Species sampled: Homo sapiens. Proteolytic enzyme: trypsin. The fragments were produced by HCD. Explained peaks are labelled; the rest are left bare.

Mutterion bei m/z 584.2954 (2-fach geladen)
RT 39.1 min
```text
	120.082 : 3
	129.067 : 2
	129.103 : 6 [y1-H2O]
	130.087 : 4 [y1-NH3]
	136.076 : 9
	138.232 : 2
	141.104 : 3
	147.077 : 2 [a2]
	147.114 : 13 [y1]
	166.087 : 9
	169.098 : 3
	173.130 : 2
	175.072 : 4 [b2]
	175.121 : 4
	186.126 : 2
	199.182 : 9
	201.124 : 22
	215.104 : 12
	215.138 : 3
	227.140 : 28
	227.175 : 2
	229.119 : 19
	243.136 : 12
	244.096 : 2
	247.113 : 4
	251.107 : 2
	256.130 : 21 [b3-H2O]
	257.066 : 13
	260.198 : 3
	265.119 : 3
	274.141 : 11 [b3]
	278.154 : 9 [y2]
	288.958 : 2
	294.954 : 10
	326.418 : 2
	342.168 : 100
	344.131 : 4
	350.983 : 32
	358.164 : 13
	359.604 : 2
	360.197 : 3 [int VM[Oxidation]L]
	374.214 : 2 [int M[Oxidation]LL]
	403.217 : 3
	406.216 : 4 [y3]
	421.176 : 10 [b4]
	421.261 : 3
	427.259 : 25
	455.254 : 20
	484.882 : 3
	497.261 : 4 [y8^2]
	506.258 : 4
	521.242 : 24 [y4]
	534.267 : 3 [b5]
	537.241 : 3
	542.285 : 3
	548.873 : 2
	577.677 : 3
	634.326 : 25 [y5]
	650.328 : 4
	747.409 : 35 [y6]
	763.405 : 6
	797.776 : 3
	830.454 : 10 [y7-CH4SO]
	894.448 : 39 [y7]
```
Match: SSVM[Oxidation]LLDQMK (99%)
Chemical formula: C48H86N12O17S2
Share of listed intensity explained: 35%
Bonds covered: 8 of 9
Protein: Protein Aster-B (GRAMD1B, Q3KR37)
Location: 702-711
Organism: Homo sapiens
Neutral mass: 1166.576 Da
Order not shown by the fragments: none